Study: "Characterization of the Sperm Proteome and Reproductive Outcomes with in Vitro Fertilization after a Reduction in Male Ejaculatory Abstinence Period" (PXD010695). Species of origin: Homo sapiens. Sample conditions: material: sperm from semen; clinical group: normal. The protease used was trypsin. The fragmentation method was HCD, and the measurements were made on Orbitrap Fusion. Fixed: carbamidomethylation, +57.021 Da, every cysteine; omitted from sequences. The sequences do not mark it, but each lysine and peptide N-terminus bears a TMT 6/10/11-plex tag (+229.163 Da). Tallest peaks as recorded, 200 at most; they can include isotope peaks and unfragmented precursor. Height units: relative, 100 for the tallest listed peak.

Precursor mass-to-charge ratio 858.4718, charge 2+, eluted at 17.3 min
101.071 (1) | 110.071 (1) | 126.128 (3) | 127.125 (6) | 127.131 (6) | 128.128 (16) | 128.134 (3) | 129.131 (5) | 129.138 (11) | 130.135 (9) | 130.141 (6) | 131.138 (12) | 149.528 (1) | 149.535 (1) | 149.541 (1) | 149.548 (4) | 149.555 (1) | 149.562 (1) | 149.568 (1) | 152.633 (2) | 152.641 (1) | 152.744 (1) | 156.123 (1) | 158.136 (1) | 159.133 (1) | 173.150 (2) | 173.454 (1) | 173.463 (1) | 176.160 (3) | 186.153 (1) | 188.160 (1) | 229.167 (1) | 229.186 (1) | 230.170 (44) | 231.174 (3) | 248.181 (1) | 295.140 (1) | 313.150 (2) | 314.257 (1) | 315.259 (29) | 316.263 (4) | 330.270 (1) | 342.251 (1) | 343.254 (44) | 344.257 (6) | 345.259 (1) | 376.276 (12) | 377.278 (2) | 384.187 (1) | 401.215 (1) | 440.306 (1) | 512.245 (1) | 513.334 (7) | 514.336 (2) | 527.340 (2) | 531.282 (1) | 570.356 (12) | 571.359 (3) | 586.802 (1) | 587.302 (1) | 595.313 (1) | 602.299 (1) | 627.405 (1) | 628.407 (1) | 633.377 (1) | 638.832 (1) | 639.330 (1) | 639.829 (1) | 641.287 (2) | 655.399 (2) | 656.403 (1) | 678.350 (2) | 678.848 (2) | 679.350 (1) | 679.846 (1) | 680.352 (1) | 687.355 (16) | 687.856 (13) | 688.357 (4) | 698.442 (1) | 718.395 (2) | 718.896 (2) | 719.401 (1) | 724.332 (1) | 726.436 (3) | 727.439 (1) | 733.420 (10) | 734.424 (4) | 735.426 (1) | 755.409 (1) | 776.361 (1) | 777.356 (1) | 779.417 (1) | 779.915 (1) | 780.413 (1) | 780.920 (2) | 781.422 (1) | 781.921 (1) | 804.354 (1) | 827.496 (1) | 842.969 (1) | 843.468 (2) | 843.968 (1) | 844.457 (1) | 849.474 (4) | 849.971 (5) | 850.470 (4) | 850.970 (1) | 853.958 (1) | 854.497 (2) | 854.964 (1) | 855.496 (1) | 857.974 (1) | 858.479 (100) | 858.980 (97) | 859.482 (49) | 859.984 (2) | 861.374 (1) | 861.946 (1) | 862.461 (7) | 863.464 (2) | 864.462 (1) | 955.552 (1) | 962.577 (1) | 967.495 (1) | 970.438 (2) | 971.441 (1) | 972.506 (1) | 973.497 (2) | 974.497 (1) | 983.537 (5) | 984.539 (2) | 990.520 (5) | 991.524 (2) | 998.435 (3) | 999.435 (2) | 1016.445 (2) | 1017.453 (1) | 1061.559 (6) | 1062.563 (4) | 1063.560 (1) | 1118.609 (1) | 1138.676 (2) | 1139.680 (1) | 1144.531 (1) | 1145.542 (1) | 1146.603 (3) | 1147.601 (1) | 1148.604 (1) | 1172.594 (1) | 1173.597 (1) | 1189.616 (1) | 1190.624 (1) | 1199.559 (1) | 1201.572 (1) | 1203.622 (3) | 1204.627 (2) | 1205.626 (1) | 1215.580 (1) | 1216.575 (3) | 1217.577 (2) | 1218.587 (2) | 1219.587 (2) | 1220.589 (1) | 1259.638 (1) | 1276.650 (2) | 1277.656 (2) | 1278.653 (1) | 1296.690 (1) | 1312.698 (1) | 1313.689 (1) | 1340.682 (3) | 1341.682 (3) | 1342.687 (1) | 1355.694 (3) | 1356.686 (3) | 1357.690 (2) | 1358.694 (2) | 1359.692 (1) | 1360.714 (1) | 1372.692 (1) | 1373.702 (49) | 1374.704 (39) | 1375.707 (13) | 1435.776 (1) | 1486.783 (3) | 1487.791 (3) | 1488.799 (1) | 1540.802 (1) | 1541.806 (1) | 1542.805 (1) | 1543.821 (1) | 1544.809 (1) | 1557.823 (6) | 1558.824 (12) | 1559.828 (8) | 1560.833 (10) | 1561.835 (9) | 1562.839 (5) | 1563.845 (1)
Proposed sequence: IPSQAQEYGHK
Chance of being right: 90%
Modified residues: only the fixed ones | Chemical formula: C71[13C]8H124N18[15N]2O22 | Theoretical neutral mass: 1714.9408 Da | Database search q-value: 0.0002 | Precursor neutral mass: 1714.929 Da | Order taken from the database: none
Peak annotations:
immonium Q	101.071
immonium H	110.071
reporter	126.128
reporter	127.125
reporter	127.131
reporter	128.128
reporter	128.134
reporter	129.131
reporter	129.138
reporter	130.135
reporter	130.141
reporter	131.138
intact tag	230.170
intact tag isotope	231.174
int. PSQ-H2O	295.140
int. PSQ	313.150
a1+	315.259
a1+ isotope	316.263
b1+	343.254
b1+ isotope	344.257
b1+ 2nd isotope	345.259
y1+	376.276
y1+ isotope	377.278
int. PSQA	384.187
b2+	440.306
int. PSQAQ	512.245
y2+	513.334
y2+ isotope	514.336
b3+	527.340
y7++	531.282
y3+	570.356
y3+ isotope	571.359
y8-NH3++	586.802
y8-NH3++ isotope	587.302
y8++	595.313
a4+	627.405
a4+ isotope	628.407
y9++	638.832
y9++ isotope	639.330
y9++ 2nd isotope	639.829
int. PSQAQE	641.287
b4+	655.399
b4+ isotope	656.403
y10-H2O++	678.350
y10-NH3++	678.848
y10-NH3++ isotope	679.350
y10-NH3++ 2nd isotope	679.846
y10-NH3++ 3rd isotope	680.352
y10++	687.355
y10++ isotope	687.856
y10++ 2nd isotope	688.357
a5+	698.442
b5+	726.436
b5+ isotope	727.439
y4+	733.420
y4+ isotope	734.424
y4+ 2nd isotope	735.426
y5-H2O+	844.457
precursor-H2O++	849.474
precursor-NH3++	849.971
precursor-NH3++ isotope	850.470
precursor-NH3++ 2nd isotope	850.970
b6+	854.497
b6+ isotope	855.496
precursor++	858.479
precursor++ isotope	858.980
precursor++ 2nd isotope	859.482
precursor++ 3rd isotope	859.984
y5+	862.461
y5+ isotope	863.464
y5+ 2nd isotope	864.462
y6-H2O+	972.506
y6-NH3+	973.497
y6-NH3+ isotope	974.497
b7+	983.537
b7+ isotope	984.539
y6+	990.520
y6+ isotope	991.524
y7+	1061.559
y7+ isotope	1062.563
y7+ 2nd isotope	1063.560
a8+	1118.609
b8+	1146.603
b8+ isotope	1147.601
b8+ 2nd isotope	1148.604
y8-NH3+	1172.594
y8-NH3+ isotope	1173.597
y8+	1189.616
y8+ isotope	1190.624
b9+	1203.622
b9+ isotope	1204.627
b9+ 2nd isotope	1205.626
y9+	1276.650
y9+ isotope	1277.656
y9+ 2nd isotope	1278.653
b10+	1340.682
b10+ isotope	1341.682
b10+ 2nd isotope	1342.687
y10-H2O+	1355.694
y10-NH3+	1356.686
y10-NH3+ isotope	1357.690
y10-NH3+ 2nd isotope	1358.694
y10-NH3+ 3rd isotope	1359.692
y10+	1373.702
y10+ isotope	1374.704
y10+ 2nd isotope	1375.707